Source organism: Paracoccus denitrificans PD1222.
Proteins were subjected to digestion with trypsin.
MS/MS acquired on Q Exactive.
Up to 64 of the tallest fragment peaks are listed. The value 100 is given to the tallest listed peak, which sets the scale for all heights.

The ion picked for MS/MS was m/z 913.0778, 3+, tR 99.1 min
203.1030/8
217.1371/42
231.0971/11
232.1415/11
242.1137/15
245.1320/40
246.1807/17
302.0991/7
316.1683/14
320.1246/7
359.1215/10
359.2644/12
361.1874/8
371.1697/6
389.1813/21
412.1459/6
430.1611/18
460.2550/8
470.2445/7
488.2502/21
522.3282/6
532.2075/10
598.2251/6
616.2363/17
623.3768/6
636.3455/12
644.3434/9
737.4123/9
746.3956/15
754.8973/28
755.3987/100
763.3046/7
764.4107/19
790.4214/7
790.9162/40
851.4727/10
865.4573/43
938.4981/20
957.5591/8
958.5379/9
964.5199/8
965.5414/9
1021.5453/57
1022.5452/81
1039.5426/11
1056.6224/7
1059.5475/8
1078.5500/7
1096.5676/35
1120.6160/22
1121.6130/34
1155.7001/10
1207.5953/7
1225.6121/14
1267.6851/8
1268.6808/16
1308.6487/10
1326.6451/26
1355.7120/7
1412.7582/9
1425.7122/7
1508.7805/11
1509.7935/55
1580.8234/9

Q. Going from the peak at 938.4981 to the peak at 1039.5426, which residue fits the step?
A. They sit 101.0445 apart, and that matches threonine (T) (residue mass 101.0477).

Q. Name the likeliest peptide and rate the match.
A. GADDAWFTEDGFVTEGTSNNTYIVK [0.99]

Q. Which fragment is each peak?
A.
- y2, 246.1807
- internal-ADD, 302.0991
- internal-DGF, 320.1246
- b4, 359.1215
- y3, 359.2644
- b5-H2O, 412.1459
- b5, 430.1611
- y4, 522.3282
- b6-H2O, 598.2251
- b6, 616.2363
- y5, 623.3768
- y6, 737.4123
- b7, 763.3046
- y7, 851.4727
- y8, 938.4981
- y9-H2O, 1021.5453
- y9, 1039.5426
- y10-H2O, 1078.5500
- y10, 1096.5676
- y11-H2O, 1207.5953
- y11, 1225.6121
- y12-H2O, 1308.6487
- y12, 1326.6451
- y13, 1425.7122
Probably co-isolated: MIAPGSFVGVTGASGFIGR (2+), giving y2 232.1415, b2 245.1320, b3 316.1683, b5 470.2445, y6 636.3455, y8 764.4107, y9 865.4573, y10 964.5199, y12 1120.6160, y13 1267.6851, y16 1508.7805